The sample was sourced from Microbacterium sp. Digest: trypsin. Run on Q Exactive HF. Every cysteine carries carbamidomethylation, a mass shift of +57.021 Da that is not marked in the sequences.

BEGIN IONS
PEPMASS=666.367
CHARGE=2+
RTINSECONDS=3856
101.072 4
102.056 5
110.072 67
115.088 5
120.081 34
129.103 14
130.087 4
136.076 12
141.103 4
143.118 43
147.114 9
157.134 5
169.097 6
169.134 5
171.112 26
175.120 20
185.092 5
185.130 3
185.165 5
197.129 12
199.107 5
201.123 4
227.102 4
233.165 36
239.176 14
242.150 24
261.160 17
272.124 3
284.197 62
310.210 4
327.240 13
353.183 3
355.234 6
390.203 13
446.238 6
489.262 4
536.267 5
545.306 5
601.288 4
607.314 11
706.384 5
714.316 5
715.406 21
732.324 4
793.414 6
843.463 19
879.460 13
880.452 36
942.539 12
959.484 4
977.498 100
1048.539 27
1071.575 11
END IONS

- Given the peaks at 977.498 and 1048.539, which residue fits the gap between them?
  Here the gap is 71.041, a match for alanine (A) with its residue mass of 71.037.

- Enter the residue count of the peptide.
  The peptide is 13 residues long.

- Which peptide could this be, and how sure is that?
  LGIAPSSVTEMVK (strong, 95%)

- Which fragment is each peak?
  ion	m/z
Imm-E	102.06
y1-18	129.10
y1-17	130.09
internal AP-28	141.10
a2	143.12
y1	147.11
internal IA-28	157.13
internal AP	169.10
b2	171.11
internal PS	185.09
internal IA	185.13
internal VT	201.12
internal GIA	242.15
internal PSS	272.12
b3	284.20
a4	327.24
b4	355.23
y9^2	489.26
internal PSSVTE	601.29
y5	607.31
y6	706.38
y7	793.41
y8	880.45
y9-18	959.48
y9	977.50
y10	1048.54
Probable second peptide in the scan: FLEVQGIVSPSR, 2+, precursor 666.37. Ions: y1 175.12, b2 261.16, b3 390.20, y4 446.24, y5 545.31, y9 942.54, y10 1071.58